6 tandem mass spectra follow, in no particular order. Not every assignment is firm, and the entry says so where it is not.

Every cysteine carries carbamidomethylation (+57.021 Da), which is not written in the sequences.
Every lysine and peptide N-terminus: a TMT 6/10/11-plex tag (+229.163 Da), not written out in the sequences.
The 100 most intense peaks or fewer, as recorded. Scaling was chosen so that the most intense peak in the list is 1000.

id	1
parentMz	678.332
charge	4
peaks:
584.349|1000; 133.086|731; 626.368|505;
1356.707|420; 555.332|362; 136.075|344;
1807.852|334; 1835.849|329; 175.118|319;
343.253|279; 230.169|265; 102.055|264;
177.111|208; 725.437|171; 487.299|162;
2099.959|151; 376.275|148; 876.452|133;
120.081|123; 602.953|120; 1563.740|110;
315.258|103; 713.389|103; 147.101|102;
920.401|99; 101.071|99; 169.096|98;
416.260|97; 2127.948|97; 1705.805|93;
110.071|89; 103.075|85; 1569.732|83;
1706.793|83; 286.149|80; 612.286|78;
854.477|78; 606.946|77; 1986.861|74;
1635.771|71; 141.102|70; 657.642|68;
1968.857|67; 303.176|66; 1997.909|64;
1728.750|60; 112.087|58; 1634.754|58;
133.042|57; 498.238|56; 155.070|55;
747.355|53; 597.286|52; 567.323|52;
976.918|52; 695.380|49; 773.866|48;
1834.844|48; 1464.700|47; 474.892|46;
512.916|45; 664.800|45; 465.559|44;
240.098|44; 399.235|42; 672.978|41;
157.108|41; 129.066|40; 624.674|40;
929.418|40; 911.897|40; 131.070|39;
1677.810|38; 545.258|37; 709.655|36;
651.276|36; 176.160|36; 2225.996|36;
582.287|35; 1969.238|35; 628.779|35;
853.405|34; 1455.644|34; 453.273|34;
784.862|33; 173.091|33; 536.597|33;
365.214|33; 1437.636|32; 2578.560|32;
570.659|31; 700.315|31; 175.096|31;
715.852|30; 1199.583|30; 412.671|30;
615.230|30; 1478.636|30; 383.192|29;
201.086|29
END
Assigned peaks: no ion series assigned
Matches: unknown
Neutral mass: 2709.299 Da

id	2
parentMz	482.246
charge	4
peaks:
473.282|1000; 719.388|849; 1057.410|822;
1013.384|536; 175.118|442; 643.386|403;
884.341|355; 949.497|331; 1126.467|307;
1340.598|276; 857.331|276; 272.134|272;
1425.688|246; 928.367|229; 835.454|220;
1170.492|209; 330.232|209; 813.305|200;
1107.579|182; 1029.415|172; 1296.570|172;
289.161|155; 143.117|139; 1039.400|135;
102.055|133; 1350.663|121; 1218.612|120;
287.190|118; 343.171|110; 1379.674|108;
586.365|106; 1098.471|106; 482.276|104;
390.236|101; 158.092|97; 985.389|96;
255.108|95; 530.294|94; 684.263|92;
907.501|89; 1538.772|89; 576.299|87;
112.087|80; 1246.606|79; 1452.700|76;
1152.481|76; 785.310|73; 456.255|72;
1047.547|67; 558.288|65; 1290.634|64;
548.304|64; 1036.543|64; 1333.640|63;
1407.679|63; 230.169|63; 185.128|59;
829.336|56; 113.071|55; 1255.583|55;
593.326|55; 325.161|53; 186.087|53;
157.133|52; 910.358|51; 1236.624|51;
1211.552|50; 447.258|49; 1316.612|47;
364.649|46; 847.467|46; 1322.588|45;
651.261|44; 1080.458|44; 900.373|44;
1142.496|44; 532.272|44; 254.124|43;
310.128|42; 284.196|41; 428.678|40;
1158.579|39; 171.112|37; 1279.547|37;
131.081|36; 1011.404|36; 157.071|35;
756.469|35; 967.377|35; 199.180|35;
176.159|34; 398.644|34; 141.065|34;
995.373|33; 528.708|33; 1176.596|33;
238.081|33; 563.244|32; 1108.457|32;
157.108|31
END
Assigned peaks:
175.12 → y1
289.16 → y2
473.28 → y4
586.37 → y5
643.39 → y6
756.47 → y7
1036.54 → y9
1107.58 → y10
1236.62 → y11
1350.66 → y12
287.19 → b1
576.30 → b4
1057.41 → b8
1170.49 → b9
1340.60 → b11
157.11 → y1-H2O
158.09 → y1-NH3
272.13 → y2-NH3
343.17 → y3-NH3
456.26 → y4-NH3
1218.61 → y11-H2O
1333.64 → y12-NH3
558.29 → b4-H2O
1039.40 → b8-H2O
1152.48 → b9-H2O
1322.59 → b11-H2O
390.24 → a2
447.26 → a3
548.30 → a4
1029.42 → a8
1142.50 → a9
143.12 → IG-CO internal
157.13 → LA-CO internal
171.11 → IG internal
185.13 → LA internal
186.09 → AN internal
284.20 → LIG internal
102.06 → immonium E
112.09 → immonium R-NH3
230.17 → tag ion
Matches:
1. GMGTNEAELIGILANR, carrying a calcium ion in place of two protons (+37.947 Da) at an undetermined site: 90%
Neutral mass: 1924.955 Da

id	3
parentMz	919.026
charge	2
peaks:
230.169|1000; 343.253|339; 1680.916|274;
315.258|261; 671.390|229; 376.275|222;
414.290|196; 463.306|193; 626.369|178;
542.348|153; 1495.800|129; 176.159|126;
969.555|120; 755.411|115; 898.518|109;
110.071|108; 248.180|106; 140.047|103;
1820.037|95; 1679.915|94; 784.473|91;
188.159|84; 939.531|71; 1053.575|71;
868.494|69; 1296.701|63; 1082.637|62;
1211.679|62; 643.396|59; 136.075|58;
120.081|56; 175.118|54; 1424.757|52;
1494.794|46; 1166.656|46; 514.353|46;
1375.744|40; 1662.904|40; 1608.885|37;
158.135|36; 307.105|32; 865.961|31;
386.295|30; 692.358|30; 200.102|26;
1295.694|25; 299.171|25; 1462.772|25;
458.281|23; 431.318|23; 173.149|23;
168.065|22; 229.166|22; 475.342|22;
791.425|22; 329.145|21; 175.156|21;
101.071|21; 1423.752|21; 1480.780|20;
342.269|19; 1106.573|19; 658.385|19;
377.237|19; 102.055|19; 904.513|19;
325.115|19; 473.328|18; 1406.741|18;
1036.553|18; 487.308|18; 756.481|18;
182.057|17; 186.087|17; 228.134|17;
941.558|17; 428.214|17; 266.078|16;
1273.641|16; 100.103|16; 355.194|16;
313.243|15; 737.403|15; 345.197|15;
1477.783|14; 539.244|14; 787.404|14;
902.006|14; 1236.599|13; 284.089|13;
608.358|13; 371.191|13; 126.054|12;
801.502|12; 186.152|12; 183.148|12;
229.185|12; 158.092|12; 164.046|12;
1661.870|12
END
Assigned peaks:
376.28 → y1
463.31 → y2
626.37 → y3
755.41 → y4
868.49 → y5
939.53 → y6
1053.58 → y7
1166.66 → y8
1295.69 → y9
1423.75 → y10
1494.79 → y11
343.25 → b1
414.29 → b2
542.35 → b3
671.39 → b4
784.47 → b5
898.52 → b6
969.56 → b7
1082.64 → b8
1211.68 → b9
608.36 → y3-H2O
737.40 → y4-H2O
1036.55 → y7-NH3
1406.74 → y10-NH3
315.26 → a1
386.30 → a2
514.35 → a3
643.40 → a4
756.48 → a5
941.56 → a7
158.09 → NA-CO internal
186.09 → NA internal
200.10 → AQ internal
228.13 → LN internal
299.17 → LNA internal
329.15 → AQE internal
371.19 → QEL internal
428.21 → ELNA internal
101.07 → immonium Q
102.06 → immonium E
136.08 → immonium Y
230.17 → tag ion
Matches:
1. IAQELNALEYSK: 99%
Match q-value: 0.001
Neutral mass: 1836.037 Da
Order not fixed by the main ion series: none

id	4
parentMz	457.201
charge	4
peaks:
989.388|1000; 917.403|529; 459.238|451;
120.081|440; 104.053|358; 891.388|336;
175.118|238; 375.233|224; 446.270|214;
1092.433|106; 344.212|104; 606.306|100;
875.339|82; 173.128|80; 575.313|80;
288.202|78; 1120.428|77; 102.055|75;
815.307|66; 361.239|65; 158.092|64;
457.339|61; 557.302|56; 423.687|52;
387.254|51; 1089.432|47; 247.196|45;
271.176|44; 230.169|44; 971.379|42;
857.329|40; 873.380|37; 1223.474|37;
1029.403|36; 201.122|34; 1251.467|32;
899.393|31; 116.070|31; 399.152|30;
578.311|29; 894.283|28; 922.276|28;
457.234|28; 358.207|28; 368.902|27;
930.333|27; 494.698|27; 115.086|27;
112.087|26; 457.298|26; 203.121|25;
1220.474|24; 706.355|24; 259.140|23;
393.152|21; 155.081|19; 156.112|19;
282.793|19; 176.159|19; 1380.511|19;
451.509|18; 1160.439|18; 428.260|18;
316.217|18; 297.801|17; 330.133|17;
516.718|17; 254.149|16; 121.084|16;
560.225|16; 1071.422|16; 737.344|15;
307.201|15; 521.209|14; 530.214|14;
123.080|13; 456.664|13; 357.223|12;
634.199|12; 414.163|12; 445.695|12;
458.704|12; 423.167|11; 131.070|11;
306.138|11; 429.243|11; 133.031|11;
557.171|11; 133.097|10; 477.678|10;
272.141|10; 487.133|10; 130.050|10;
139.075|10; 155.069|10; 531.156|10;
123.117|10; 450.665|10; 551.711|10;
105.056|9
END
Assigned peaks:
175.12 → y1
288.20 → y2
375.23 → y3
446.27 → y4
575.31 → y5
706.36 → y6
1089.43 → y9
1220.47 → y10
344.21 → b1
459.24 → b2
606.31 → b3
737.34 → b4
989.39 → b6
1120.43 → b7
1251.47 → b8
1380.51 → b9
158.09 → y1-NH3
271.18 → y2-NH3
357.22 → y3-H2O
358.21 → y3-NH3
428.26 → y4-H2O
429.24 → y4-NH3
557.30 → y5-H2O
1071.42 → y9-H2O
971.38 → b6-H2O
316.22 → a1
578.31 → a3
1092.43 → a7
1223.47 → a8
173.13 → SL-CO internal
201.12 → SL internal
531.16 → FMVD[Cation:Ca] internal
102.06 → immonium E
104.05 → immonium M
112.09 → immonium R-NH3
120.08 → immonium F
230.17 → tag ion
105.06 → immonium M isotope
121.08 → immonium F isotope
Matches:
1. NDFMVDMMEASLR and a calcium ion in place of two protons (+37.947 Da), position not fixed by the fragments: 90%
Neutral mass: 1824.775 Da

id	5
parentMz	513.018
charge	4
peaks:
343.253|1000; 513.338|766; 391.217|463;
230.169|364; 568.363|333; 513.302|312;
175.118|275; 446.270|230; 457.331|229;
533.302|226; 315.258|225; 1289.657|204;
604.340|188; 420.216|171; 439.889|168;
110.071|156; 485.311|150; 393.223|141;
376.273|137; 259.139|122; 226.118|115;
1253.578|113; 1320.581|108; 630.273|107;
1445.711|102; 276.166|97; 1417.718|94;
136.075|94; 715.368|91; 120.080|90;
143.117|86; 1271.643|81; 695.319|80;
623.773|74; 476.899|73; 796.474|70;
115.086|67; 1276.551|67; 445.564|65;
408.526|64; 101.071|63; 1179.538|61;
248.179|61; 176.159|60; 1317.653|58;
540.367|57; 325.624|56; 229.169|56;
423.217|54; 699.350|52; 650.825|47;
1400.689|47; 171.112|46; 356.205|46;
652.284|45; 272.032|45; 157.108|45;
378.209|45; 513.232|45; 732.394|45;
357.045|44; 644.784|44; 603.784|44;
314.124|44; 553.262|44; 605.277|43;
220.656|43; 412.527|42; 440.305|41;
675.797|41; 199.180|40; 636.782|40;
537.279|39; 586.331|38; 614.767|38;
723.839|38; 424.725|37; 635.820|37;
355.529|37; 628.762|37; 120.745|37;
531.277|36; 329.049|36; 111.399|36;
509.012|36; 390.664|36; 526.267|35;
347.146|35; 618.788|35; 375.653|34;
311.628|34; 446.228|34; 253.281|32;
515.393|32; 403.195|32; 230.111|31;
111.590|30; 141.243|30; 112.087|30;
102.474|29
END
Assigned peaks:
175.12 → y1
276.17 → y2
446.27 → y4
533.30 → y5
604.34 → y6
732.39 → y7
1253.58 → y12
343.25 → b1
440.31 → b2
568.36 → b3
796.47 → b5
1317.65 → b10
1445.71 → b11
157.11 → y1-H2O
259.14 → y2-NH3
586.33 → y6-H2O
715.37 → y7-NH3
675.80 → y13-H2O++
315.26 → a1
540.37 → a3
1289.66 → a10
1417.72 → a11
101.07 → immonium Q
112.09 → immonium R-NH3
230.17 → tag ion
Matches:
1. IPQIDGLSPEQASGITR and a calcium ion in place of two protons (+37.947 Da), position not fixed by the fragments: 90%
Neutral mass: 2048.043 Da

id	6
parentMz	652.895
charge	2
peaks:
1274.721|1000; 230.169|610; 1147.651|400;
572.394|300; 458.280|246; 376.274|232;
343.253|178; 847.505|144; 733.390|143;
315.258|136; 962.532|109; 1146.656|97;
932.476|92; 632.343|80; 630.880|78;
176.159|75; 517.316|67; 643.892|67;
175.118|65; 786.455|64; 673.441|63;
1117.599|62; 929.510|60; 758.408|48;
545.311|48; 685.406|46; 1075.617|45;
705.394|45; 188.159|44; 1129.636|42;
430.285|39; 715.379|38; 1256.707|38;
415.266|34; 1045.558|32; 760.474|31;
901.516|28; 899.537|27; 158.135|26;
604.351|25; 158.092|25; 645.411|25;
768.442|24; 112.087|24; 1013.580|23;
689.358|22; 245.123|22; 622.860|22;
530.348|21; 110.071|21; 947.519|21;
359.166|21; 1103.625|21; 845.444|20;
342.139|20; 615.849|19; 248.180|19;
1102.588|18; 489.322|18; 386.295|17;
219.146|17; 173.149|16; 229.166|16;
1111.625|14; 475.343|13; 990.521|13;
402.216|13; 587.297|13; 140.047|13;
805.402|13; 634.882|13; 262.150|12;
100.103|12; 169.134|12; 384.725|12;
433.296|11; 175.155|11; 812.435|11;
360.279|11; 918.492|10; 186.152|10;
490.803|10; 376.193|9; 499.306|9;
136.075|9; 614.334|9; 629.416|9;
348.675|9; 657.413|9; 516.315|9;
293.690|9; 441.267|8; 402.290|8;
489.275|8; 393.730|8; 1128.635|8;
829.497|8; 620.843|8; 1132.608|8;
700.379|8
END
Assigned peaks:
376.27 → y1
475.34 → y2
572.39 → y3
673.44 → y4
760.47 → y5
847.51 → y6
962.53 → y7
343.25 → b1
458.28 → b2
545.31 → b3
632.34 → b4
733.39 → b5
929.51 → b7
829.50 → y6-H2O
614.33 → b4-H2O
715.38 → b5-H2O
812.44 → b6-H2O
315.26 → a1
430.29 → a2
517.32 → a3
604.35 → a4
705.39 → a5
901.52 → a7
643.89 → p-H2O++
230.17 → tag ion
Matches:
1. IN[Deamidated]SSTPVK: 99%
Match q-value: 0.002
Neutral mass: 1303.775 Da
Order not fixed by the main ion series: none

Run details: The origin of the sample is Nematostella vectensis. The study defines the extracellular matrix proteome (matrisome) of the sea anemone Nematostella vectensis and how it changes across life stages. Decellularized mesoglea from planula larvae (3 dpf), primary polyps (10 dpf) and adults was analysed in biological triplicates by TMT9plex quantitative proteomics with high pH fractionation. Digest: trypsin. Spectrometer: Q Exactive.